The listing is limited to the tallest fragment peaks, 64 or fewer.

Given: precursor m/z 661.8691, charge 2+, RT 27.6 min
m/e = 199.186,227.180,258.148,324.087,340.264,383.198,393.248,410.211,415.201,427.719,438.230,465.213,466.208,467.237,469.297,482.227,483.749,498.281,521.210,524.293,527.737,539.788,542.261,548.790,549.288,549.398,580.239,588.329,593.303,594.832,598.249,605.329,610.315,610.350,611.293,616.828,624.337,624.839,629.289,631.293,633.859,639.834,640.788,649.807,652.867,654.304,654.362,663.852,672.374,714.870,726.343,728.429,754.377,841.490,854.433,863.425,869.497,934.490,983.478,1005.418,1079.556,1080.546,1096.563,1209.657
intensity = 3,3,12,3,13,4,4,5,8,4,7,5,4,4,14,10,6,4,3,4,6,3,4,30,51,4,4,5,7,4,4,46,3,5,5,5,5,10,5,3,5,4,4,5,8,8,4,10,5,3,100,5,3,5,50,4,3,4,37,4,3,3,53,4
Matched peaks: [(340.264, "b(3)"), (427.719, "y(7)(2+)"), (465.213, "internal-PFGY"), (469.297, "b(4)"), (482.227, "y(4)"), (539.788, "y(9)-H2O(2+)"), (548.790, "y(9)(2+)"), (580.239, "internal-PFGYD"), (605.329, "y(10)(2+)"), (611.293, "y(5)-H2O"), (629.289, "y(5)"), (652.867, "prec-H2O(2+)"), (726.343, "y(6)"), (854.433, "y(7)"), (983.478, "y(8)"), (1079.556, "y(9)-NH3"), (1096.563, "y(9)"), (1209.657, "y(10)")]
Peptide call: IIIEKPFGYDK
Conf.: confident
Other candidates: -
Mods: none; Molecular formula: C64H99N13O17; Error: -3.4 ppm; Protein: Glucose-6-phosphate 1-dehydrogenase (zwf, A0AAC9D3U8); Residues: 152-162

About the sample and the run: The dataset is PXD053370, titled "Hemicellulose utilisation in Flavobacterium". Species sampled: Flavobacterium sp. F52. Conditions of this sample: material: whole cells; medium: minimal A medium with glucose. The peptides result from digestion with trypsin. The experiment used Orbitrap Fusion as its mass spectrometer.